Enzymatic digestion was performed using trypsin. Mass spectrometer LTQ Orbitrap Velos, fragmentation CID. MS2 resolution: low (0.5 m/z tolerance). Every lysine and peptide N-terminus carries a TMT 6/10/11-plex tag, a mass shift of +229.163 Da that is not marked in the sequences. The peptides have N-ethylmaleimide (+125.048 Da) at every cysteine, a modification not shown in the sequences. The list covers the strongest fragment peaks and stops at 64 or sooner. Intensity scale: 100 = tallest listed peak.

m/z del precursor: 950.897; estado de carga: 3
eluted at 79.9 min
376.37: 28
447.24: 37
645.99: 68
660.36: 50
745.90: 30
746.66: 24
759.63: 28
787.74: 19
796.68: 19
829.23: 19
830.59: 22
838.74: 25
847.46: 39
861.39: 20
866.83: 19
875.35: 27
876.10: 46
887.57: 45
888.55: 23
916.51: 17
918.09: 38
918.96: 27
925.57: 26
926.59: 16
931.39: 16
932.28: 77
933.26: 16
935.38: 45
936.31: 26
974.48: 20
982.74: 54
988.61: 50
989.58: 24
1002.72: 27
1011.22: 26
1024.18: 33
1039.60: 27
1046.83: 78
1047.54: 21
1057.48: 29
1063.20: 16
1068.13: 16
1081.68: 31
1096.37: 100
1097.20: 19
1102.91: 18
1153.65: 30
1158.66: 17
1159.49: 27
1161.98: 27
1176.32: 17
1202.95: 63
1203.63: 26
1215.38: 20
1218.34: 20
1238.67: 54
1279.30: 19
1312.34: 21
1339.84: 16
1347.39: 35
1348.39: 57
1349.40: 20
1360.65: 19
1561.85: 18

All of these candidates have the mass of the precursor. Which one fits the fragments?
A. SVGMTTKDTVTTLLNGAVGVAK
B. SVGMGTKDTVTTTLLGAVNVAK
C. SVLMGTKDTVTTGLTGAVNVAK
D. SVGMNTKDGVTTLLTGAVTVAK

Choose C, SVLMGTKDTVTTGLTGAVNVAK. Matching b and y ions: 9 for A, 15 for B, 24 for C and 11 for D.

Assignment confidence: very high
Assigned peaks: y1 = 376.37; y2 = 447.24; b8 2+ = 645.99; y4 or b4 = 660.36; b10 2+ = 745.90; y5 = 759.63; b11 2+ = 796.68; y6 = 830.59; b12 2+ = 847.46; b13 2+ = 875.35; y7 = 887.57; y7 13C = 888.55; b14 2+ = 932.28; b15 2+ = 982.74; y8 = 988.61; y8 13C = 989.58; b16 2+ = 1011.22; b17 2+ = 1046.83; y18 2+ or b18 2+ = 1096.37; y10 = 1158.66; y19 2+ = 1161.98; b20 2+ = 1202.95; y20 2+ = 1218.34; b21 2+ = 1238.67; y12 = 1360.65